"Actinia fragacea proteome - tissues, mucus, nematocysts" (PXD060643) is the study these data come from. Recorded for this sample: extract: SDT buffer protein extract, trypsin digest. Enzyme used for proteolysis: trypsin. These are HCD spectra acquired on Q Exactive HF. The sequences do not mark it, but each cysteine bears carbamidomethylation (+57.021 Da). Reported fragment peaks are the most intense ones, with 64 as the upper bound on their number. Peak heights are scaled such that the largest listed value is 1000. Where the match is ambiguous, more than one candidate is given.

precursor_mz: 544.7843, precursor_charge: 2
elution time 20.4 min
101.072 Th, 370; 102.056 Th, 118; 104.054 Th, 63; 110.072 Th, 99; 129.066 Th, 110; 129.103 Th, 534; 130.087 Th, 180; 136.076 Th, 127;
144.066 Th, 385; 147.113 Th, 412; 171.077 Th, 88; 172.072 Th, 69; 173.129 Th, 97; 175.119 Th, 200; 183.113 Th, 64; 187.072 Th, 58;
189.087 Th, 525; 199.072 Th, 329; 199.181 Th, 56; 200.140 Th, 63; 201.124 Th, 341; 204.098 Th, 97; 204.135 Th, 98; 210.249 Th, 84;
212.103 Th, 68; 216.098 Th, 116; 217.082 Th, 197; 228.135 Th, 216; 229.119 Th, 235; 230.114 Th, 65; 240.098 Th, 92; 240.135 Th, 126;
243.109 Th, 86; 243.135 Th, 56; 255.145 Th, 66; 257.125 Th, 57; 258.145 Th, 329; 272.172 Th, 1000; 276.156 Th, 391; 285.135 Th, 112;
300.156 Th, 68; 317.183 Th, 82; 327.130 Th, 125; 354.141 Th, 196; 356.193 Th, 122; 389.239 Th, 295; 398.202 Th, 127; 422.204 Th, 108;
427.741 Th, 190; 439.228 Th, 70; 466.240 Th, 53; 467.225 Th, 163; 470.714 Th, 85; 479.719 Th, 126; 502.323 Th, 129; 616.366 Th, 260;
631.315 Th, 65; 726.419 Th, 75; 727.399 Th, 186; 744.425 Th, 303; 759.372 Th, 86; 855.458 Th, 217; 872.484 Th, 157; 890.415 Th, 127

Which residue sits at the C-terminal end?
Lysine [K].

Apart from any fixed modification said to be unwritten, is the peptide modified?
The answer is no.

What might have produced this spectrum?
{"DTQQNLIEK": "high"}

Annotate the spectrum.
147.113 = y1 | 276.156 = y2 | 389.239 = y3 | 502.323 = y4 | 616.366 = y5 | 744.425 = y6 | 872.484 = y7 | 217.082 = b2 | 129.103 = y1-H2O | 130.087 = y1-NH3 | 258.145 = y2-H2O | 726.419 = y6-H2O | 727.399 = y6-NH3 | 855.458 = y7-NH3 | 427.741 = y7-H2O^2+ | 199.072 = b2-H2O | 327.130 = b3-H2O | 189.087 = a2 | 356.193 = internal QNL | 101.072 = imm Q | 102.056 = imm E

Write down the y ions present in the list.
y1, y2, y3, y4, y5, y6 and y7.

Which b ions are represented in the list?
b2.